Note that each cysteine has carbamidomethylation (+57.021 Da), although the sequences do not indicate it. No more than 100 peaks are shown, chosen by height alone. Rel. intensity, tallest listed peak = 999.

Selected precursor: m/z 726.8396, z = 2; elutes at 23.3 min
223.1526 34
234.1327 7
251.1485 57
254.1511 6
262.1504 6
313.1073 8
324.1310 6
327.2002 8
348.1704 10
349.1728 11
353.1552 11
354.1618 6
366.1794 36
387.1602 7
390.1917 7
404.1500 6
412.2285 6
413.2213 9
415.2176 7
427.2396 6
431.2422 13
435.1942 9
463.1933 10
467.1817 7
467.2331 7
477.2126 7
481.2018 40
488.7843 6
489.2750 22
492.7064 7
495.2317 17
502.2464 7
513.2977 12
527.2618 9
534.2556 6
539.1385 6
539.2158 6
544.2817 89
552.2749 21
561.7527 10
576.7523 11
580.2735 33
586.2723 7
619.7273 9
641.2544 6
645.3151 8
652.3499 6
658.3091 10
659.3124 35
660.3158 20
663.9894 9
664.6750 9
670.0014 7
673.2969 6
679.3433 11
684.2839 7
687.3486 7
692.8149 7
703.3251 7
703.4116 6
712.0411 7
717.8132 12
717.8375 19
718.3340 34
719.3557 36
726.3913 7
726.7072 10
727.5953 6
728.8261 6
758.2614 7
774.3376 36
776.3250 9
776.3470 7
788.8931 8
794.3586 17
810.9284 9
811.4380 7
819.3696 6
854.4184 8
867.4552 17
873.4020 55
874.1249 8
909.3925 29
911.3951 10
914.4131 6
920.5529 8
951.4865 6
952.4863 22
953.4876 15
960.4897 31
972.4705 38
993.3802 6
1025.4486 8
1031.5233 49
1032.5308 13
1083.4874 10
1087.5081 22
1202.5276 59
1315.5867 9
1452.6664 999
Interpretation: HLDDVVDDNPASR
ID confidence: confident, 99%
Mods: none
Formula: C59H93N19O24
Precursor mass error: +0.4 ppm
Intensity explained: 72%
Cleavages seen: 9 of 12
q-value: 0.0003
Protein: TonB-dependent receptor (CCNA_02910, A0A0H3CBS1)
Position in protein: 896-908
Organism: Caulobacter vibrioides
Termini: one end was not made by the enzyme
Residues the ladder does not order: N9-A11, S12-R13
Fragment assignments:
m/z 262.1504: y2
m/z 544.2817: y5
m/z 659.3124: y6
m/z 774.3376: y7
m/z 873.4020: y8
m/z 972.4705: y9
m/z 1087.5081: y10
m/z 1202.5276: y11
m/z 1315.5867: y12
m/z 658.3091: y12^2
m/z 251.1485: b2
m/z 366.1794: b3
m/z 481.2018: b4
m/z 580.2735: b5
m/z 679.3433: b6
m/z 794.3586: b7
m/z 909.3925: b8
m/z 412.2285: y4-H2O
m/z 413.2213: y4-NH3
m/z 527.2618: y5-NH3
m/z 348.1704: b3-H2O
m/z 463.1933: b4-H2O
m/z 776.3470: b7-H2O
m/z 223.1526: a2
m/z 552.2749: a5
m/z 717.8375: precursor-H2O^2
m/z 718.3340: precursor-NH3^2
m/z 1452.6664: precursor
m/z 660.3158: y6+i

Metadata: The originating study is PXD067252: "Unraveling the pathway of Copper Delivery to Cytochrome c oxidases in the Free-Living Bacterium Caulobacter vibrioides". The material is from Caulobacter vibrioides NA1000. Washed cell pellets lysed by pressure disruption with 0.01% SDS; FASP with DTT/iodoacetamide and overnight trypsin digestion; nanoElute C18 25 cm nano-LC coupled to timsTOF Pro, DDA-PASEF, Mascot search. Recorded for this sample: strain: NA1000; material: whole cells. Proteins were digested with trypsin. Spectra were acquired on timsTOF Pro.